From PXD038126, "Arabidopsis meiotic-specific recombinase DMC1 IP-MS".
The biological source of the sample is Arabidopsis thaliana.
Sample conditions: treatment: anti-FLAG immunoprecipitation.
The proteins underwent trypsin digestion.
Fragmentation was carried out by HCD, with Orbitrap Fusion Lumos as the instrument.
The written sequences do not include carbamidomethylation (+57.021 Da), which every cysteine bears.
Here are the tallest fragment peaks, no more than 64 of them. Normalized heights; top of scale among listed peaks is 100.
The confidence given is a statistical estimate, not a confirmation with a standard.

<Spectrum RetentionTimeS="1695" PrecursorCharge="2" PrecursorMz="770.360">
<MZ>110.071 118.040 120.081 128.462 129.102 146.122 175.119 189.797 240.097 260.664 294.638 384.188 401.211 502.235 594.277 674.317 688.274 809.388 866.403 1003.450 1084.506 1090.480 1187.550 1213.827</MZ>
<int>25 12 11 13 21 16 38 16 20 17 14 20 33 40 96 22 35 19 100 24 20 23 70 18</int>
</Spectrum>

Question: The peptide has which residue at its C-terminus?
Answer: Arginine (R).

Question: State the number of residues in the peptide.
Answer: Number of residues: 14.

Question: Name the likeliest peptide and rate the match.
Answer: (-17.03)-QQLPSHGSSSFPER 99%

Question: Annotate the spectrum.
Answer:
  110.071 H immonium
  120.081 F immonium
  175.119 y1
  240.097 b2
  384.188 y3-NH3
  401.211 y3
  502.235 y9²⁺
  594.277 y11²⁺
  674.317 b6
  809.388 y7
  866.403 y8
  1003.450 y9
  1090.480 y10
  1187.550 y11

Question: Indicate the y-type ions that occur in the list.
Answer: y1, y3, y7, y8, y9, y10 and y11.

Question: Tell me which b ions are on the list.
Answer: b2 and b6.